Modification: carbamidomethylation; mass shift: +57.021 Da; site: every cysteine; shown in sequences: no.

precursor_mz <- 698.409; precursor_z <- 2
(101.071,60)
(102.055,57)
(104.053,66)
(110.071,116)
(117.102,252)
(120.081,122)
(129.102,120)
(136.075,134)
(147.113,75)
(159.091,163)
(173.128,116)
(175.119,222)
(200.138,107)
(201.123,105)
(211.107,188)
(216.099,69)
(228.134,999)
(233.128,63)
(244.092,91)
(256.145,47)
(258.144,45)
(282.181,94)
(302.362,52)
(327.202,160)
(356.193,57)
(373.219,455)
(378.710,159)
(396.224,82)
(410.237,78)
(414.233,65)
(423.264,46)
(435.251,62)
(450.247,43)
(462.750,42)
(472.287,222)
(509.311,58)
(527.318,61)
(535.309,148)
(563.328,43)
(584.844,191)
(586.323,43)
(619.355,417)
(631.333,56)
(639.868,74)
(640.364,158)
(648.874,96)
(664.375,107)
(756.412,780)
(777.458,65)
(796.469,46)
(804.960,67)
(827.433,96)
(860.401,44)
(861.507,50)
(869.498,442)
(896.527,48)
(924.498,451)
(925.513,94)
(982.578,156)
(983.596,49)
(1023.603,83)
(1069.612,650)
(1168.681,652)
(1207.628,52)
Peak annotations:
- 175.119: y1+
- 373.219: y3+
- 472.287: y4+
- 619.355: y5+
- 756.412: y6+
- 378.710: y6++
- 869.498: y7+
- 435.251: y7++
- 982.578: y8+
- 1069.612: y9+
- 535.309: y9++
- 1168.681: y10+
- 584.844: y10++
- 648.874: y11++
- 228.134: b2+
- 327.202: b3+
- 414.233: b4+
- 527.318: b5+
- 777.458: b7+
- 1023.603: b9+
- 356.193: y3-NH3+
- 639.868: y11-H2O++
- 640.364: y11-NH3++
- 211.107: b2-NH3+
- 396.224: b4-H2O+
- 509.311: b5-H2O+
- 200.138: a2+
- 173.128: SL-CO internal
- 201.123: SL internal
- 101.071: Imm-Q
- 110.071: Imm-H
- 120.081: Imm-F
- 983.596: y8+ 13C
Interpretation: VQVSLLHFVPTR
Confidence: very high
Elemental formula: C65H106N18O16
Bond coverage: 10 of 11
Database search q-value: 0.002
Measured neutral mass: 1394.803 Da

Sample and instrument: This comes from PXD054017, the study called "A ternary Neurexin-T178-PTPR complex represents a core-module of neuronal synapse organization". The study covers Mus musculus and Rattus norvegicus. Proteins were cut into peptides with trypsin. Ion dissociation was performed by HCD.